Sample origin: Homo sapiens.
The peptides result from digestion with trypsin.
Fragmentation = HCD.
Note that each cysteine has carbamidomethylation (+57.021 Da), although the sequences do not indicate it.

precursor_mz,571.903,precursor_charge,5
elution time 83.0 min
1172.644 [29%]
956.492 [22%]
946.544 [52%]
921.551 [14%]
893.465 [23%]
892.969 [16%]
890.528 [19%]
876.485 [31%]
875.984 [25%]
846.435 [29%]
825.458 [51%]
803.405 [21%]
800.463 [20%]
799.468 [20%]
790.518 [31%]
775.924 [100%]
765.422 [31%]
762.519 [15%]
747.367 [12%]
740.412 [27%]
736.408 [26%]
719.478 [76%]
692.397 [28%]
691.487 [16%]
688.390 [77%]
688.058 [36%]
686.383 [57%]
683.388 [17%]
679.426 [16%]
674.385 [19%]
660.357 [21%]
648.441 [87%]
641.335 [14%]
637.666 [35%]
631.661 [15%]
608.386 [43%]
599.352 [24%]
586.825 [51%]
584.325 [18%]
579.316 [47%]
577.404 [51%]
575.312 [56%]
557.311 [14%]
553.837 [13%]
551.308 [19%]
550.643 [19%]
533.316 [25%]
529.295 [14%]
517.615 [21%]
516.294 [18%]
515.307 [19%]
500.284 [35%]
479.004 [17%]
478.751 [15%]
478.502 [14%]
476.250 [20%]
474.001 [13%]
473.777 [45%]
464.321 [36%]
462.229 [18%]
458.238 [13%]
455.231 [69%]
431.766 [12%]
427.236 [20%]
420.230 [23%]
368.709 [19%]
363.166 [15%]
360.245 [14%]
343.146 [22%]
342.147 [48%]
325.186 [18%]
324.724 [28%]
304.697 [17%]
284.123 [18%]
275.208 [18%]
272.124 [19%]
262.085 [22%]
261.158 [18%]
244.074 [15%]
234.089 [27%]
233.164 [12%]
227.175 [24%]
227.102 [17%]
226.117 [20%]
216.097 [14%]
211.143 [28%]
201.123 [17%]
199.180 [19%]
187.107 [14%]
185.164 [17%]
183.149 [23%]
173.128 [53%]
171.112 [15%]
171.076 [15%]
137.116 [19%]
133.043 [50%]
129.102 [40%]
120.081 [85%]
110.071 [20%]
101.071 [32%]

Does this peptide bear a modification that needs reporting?
None to report.

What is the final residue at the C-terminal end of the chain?
It is lysine (K).

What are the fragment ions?
775.924 y(14) 2+, 120.081 imm F, 575.312 b(5), 825.458 y(15) 2+, 133.043 imm C(cam), 608.386 y(5), 129.102 y(1)-H2O, 637.666 y(17) 3+, 101.071 imm Q, 876.485 y(16) 2+ M+1, 846.435 b(8), 740.412 y(13) 2+, 875.984 y(16) 2+, 517.615 y(14) 3+, 110.071 imm H, 476.250 internal SQFL, 674.385 b(6), 272.124 internal VDG, 550.643 y(15) 3+, 462.229 b(4), 275.208 y(2), 584.325 y(16) 3+, 304.697 y(5) 2+, 683.388 y(12) 2+, 679.426 y(6), 363.166 internal SQF, 921.551 y(8), 187.107 b(2), 557.311 b(5)-H2O, 553.837 y(10) 2+

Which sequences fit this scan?
VSQFLVDGVCTVANCVGKELAPHVKK
Certainty: 99%
Not ruled out: -

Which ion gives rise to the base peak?
m/z 775.924 is labelled y(14) 2+, which refers to the last 14 residues (ANCVGKELAPHVKK), charge 2+.

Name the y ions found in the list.
y2, y5, y6, y8, y10, y12, y13, y14, y15, y16 and y17.

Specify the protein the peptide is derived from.
Spartin (SPART, Q8N0X7), residues 490 to 515.